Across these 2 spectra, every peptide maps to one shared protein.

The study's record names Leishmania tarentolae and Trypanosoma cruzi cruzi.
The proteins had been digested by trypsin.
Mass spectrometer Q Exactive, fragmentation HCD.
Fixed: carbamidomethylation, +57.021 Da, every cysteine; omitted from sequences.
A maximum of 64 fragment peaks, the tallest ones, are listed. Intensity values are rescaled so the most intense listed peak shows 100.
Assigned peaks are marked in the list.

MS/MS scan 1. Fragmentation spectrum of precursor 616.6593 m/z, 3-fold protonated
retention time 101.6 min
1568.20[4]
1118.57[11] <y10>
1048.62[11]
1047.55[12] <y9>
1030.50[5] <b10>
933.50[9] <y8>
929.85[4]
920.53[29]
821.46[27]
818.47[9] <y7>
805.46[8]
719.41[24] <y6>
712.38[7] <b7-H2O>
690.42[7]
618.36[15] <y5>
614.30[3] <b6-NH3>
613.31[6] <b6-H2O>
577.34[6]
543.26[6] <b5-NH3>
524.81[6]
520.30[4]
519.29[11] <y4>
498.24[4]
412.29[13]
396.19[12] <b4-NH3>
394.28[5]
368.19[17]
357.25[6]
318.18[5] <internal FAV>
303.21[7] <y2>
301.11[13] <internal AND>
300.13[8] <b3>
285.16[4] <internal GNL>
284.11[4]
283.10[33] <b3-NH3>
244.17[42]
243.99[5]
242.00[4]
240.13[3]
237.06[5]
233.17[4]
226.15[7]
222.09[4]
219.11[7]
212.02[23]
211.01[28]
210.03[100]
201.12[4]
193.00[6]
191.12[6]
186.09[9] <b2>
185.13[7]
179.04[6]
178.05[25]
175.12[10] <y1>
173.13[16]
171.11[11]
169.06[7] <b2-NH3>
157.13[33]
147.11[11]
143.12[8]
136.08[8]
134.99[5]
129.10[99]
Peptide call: QGNLFAVANDVTVSEKR - high
Further peaks fit a co-eluting peptide: AIKVMLGYLPK (2+, m/z 616.88): y1 147.11, b2 185.13, y2 244.17, y3 357.25, b4 412.29, y5 577.34, y6 690.42, y7 821.46, y8 920.53, y9 1048.62

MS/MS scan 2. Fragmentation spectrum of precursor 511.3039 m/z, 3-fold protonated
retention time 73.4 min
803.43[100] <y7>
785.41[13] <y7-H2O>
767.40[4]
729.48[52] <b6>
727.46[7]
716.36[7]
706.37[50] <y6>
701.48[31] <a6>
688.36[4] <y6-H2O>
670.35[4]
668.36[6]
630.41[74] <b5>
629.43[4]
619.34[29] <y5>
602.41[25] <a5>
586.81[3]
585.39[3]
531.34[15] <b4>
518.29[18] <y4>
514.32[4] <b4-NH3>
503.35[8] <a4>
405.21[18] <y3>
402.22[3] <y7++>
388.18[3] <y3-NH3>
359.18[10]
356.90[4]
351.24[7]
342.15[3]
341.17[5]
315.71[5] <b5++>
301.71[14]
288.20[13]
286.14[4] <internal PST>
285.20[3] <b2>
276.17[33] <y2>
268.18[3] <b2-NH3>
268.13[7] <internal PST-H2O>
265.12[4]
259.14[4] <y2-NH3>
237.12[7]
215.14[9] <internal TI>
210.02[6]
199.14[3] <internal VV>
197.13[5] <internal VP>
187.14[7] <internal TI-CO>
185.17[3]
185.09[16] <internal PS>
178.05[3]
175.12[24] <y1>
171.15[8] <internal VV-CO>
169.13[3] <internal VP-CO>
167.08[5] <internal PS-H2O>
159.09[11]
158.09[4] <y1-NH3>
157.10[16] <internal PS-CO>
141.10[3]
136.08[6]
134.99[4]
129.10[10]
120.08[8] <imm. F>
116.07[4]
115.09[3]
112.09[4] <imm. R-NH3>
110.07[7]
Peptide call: KRFVVVPSTIETR - high

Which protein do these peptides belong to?
Ribosomal protein S8 (LtaPh_1808100, A0A640KDX6, Leishmania tarentolae).

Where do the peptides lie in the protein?
QGNLFAVANDVTVSEKR (54-70), KRFVVVPSTIETR (190-202).

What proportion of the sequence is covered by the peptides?
30 out of 305 residues (10%).